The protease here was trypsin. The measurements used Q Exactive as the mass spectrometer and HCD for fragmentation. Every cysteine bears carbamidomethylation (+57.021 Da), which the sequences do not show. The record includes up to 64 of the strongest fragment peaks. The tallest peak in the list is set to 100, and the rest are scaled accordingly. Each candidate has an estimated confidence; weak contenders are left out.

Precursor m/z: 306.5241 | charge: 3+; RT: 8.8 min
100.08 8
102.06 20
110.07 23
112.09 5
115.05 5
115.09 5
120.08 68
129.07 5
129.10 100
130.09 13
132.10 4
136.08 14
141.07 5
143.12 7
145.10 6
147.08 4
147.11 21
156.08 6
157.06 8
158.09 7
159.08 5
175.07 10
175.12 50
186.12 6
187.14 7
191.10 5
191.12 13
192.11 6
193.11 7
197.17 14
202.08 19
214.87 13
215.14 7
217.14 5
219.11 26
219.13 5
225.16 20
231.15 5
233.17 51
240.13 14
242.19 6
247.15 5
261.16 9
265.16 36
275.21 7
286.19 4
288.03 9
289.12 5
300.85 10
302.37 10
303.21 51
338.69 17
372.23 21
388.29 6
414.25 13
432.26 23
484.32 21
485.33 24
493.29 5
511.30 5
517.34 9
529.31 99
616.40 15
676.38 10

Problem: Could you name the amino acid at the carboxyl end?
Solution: R (arginine).

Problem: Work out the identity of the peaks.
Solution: y1 +R = 175.12, y2 +K = 303.21, y3 +E = 432.26, y4 +P = 529.31, y4(2+) = 265.16, y5 +F = 676.38, y5(2+) = 338.69, b2 +KI = 242.19, b6(2+) = 372.23, y1-17 = 158.09, y2-17 = 286.19, y3-18 = 414.25, y4-18 = 511.30, b2-17 = 225.16, b3-18(2+) = 186.12, precursor-17(3+) = 300.85, int(IF-28) = 233.17, int(IF) = 261.16, immonium E = 102.06, immonium R-17 = 112.09, immonium F = 120.08

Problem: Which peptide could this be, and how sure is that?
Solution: KIFPEKR (high, 99%)

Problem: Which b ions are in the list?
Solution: b2 and b6.

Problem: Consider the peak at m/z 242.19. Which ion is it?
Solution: Ion: b2. m/z: 242.19. Corresponds to the first 2 residues (KI), charge 1+.

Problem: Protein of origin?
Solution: Cytochrome c-type biogenesis protein CcmF (ccmF, Q5ZX71), residues 560 to 566.

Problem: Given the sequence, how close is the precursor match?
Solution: We calculate m/z 306.5238, so the error is +1.1 ppm.